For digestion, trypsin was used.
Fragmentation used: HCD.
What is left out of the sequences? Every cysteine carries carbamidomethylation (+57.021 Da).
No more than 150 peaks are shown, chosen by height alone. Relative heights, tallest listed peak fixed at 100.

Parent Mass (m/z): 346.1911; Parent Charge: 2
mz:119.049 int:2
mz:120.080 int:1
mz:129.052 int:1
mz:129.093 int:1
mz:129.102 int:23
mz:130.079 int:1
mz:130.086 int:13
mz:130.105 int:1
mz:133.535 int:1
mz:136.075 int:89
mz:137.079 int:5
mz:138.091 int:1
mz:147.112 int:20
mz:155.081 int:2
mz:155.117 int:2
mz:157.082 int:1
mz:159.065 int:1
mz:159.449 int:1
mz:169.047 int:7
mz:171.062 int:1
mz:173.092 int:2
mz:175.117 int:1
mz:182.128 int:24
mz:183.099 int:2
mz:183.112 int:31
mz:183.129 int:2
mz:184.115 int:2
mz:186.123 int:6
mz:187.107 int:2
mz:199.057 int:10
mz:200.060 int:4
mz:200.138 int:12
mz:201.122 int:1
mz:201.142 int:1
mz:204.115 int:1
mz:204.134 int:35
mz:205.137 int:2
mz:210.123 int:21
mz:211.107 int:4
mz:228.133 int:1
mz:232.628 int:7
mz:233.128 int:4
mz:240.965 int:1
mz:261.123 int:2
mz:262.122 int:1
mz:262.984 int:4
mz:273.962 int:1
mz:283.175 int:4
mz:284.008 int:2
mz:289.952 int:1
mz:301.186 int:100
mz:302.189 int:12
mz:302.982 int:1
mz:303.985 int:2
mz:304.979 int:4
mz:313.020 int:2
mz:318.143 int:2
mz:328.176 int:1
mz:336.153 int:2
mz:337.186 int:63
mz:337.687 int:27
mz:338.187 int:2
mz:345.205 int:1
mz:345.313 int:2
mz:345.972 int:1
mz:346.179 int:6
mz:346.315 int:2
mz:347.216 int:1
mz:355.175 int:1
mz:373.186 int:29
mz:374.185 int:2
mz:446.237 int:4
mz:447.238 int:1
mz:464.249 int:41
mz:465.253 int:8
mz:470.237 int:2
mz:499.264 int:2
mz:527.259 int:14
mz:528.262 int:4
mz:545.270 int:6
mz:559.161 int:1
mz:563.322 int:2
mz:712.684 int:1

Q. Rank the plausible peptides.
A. QVYPGK
Estimated confidence: 99%

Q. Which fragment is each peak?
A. 129.102: y1-18; 130.086: y1-17; 130.105: y1-18 isotope; 136.075: Imm-Y; 137.079: Imm-Y isotope; 147.112: y1; 155.081: int(PG); 186.123: y2-18; 187.107: y2-17; 200.138: a2; 201.142: a2 isotope; 204.134: y2; 205.137: y2 isotope; 210.123: b2-18; 211.107: b2-17; 228.133: b2; 232.628: y4^2+; 233.128: int(YP-28); 261.123: int(YP); 283.175: y3-18; 301.186: y3; 302.189: y3 isotope; 318.143: int(YPG); 337.186: p-18^2+; 337.687: p-18^2+ isotope; 338.187: p-18^2+ 2nd isotope; 373.186: b3-18; 446.237: y4-18; 447.238: y4-18 isotope; 464.249: y4; 465.253: y4 isotope; 470.237: b4-18; 527.259: b5-18; 528.262: b5-18 isotope; 545.270: b5; 563.322: y5

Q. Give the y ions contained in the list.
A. y1, y2, y3, y4 and y5.

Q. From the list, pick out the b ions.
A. b2 and b5.

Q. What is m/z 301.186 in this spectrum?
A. The peak at m/z 301.186 is y3: the last 3 residues (PGK), charge 1+.

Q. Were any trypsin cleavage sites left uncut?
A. None were missed.